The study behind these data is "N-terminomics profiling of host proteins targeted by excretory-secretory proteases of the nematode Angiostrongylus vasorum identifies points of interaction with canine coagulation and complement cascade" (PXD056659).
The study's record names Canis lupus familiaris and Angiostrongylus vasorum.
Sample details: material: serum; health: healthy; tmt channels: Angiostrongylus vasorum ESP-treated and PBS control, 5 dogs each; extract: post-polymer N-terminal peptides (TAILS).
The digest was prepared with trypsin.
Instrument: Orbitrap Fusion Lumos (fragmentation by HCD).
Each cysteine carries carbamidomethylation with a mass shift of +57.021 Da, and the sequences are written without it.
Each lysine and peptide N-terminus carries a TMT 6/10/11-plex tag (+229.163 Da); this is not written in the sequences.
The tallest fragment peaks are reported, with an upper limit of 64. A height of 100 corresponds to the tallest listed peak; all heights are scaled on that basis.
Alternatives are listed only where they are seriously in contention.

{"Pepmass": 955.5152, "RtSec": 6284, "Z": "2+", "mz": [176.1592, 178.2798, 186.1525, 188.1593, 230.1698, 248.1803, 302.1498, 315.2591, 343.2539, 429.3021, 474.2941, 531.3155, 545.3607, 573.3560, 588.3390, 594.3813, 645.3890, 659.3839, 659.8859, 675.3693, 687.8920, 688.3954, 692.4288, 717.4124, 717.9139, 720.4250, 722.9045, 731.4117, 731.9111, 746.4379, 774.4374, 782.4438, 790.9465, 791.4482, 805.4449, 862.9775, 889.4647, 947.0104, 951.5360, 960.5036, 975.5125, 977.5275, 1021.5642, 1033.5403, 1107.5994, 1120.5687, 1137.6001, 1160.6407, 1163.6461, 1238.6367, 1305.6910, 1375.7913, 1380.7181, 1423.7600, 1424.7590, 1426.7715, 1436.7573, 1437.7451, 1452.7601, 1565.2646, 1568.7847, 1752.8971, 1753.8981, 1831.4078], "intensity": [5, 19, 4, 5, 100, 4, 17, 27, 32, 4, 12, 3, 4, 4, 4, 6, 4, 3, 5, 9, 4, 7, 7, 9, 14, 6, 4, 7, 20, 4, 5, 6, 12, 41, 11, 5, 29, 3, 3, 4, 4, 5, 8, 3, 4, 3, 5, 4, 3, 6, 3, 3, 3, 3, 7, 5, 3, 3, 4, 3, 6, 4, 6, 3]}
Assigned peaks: 302.1498: y2, 1021.5642: y7, 343.2539: b1, 474.2941: b2, 531.3155: b3, 588.3390: b4, 675.3693: b5, 774.4374: b6, 889.4647: b7, 960.5036: b8, 659.3839: b9^2, 687.8920: b10^2, 731.4117: b11^2, 315.2591: a1, 746.4379: a6, 947.0104: precursor-17^2, 573.3560: internal AKGS, 230.1698: tag ion, 659.8859: b9^2 isotope
Ranked matches:
1. IMGGSVDAKGSFPW [0.99]
Modified residues: only the fixed ones
Chemical formula: C82[13C]8H138N18[15N]2O23S
Mass error: -0.8 ppm
Explained intensity: 49%
Backbone bonds with an ion: 12 of 13
Cleavage: one end was not made by the enzyme